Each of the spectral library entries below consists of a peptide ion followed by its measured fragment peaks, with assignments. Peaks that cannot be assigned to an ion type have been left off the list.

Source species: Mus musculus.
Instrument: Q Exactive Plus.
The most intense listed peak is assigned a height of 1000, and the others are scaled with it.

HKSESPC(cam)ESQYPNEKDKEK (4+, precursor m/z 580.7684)
	216.10 350 [internal SQ]
	266.16 333 [b2+]
	276.16 197 [y2+]
	285.14 167 [b5++]
	324.66 305 [b6-H2O++]
	333.66 689 [b6++]
	404.25 254 [y3+]
	404.67 163 [b7-H2O++]
	413.68 481 [b7++]
	478.20 399 [b8++]
	494.26 642 [y8++]
	519.28 327 [y4+]
	551.26 415 [b5-H2O+]
	569.27 683 [b5+]
	575.79 522 [y9++]
	576.28 436 [parent-H2O++++]
	576.51 392 [parent-NH3++++]
	584.60 411 [y14+++]
	584.93 556 [y14+++ iso1]
	585.75 329 [b10++]
	631.31 266 [y10-NH3++]
	647.37 166 [y5+]
	683.34 868 [y11++]
	738.85 315 [y12-H2O++]
	747.86 577 [y12++]
	827.88 433 [y13++]
	876.40 203 [y14++]
	890.46 263 [y7+]
	970.49 163 [y8-NH3+]
	987.51 1000 [y8+]
	1150.57 206 [y9+]
Chance of being right: 99%